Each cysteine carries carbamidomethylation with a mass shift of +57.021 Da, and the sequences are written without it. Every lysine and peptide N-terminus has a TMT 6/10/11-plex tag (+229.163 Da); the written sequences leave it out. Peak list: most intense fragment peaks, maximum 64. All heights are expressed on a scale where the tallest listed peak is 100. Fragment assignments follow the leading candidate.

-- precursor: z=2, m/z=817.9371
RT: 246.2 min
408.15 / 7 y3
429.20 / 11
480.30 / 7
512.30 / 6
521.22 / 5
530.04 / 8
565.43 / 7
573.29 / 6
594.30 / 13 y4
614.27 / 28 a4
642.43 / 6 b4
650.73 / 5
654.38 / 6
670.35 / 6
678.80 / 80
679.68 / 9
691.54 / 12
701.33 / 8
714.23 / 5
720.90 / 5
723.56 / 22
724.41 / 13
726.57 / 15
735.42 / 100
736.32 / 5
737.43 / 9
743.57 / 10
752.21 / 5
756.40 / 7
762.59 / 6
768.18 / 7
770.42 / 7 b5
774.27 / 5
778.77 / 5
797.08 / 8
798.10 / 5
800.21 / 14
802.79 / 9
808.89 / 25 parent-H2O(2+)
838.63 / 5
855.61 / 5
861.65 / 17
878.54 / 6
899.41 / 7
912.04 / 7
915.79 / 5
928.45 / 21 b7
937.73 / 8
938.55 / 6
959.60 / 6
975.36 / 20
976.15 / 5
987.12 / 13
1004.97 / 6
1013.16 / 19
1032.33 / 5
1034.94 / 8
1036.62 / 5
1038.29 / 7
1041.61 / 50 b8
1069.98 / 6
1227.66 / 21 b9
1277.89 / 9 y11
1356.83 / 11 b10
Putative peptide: QLGNQGTLWELF
Estimated confidence: confident, 99%
Other contenders: none
Monoisotopic mass: 1633.8667 Da | Source protein: Mitochondrial antiviral-signaling protein (Mavs, Q66HG9) | Residues: 48-59 | Species: Rattus norvegicus | Observed mass: 1633.860 Da | Specificity: one end was not made by the enzyme | Residues the ladder does not order: L2-N4, G6-T7, L11-F12

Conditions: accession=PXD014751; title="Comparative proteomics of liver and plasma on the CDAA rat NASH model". Derived from Rattus norvegicus. Experimental condition: strain: Han Wistar (RjHan:WI); time: 12 weeks on diet; diet: CDAA and CSAA animals mixed in one TMT plex. Digestion of the proteins employed trypsin. The measurements used Orbitrap Fusion Lumos as the mass spectrometer and CID for fragmentation. Fragment m/z values are accurate only to about 0.5.